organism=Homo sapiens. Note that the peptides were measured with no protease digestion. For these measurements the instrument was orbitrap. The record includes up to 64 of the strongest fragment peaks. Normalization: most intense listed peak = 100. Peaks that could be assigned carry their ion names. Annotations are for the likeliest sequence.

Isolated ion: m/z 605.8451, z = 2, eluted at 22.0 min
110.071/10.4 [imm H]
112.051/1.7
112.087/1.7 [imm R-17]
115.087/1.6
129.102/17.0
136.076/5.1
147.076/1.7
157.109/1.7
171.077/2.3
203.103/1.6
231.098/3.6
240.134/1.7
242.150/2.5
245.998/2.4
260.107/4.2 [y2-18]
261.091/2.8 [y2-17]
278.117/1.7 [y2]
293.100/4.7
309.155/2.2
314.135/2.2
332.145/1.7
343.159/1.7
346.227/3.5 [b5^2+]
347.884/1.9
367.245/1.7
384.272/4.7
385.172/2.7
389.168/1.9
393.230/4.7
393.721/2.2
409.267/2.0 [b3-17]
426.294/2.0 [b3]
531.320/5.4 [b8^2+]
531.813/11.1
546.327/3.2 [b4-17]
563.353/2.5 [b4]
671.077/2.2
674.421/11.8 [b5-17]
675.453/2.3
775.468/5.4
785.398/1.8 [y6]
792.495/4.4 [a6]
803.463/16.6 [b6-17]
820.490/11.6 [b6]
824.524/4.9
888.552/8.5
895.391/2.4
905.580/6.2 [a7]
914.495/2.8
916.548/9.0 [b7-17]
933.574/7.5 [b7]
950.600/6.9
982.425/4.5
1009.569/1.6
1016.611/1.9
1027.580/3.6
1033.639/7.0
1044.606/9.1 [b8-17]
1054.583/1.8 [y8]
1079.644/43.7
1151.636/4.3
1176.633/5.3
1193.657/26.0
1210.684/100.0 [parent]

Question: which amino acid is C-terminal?
Residue: methionine (M).

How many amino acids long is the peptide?
Residues: 9.

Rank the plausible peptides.
  RLRHKELQM (99%)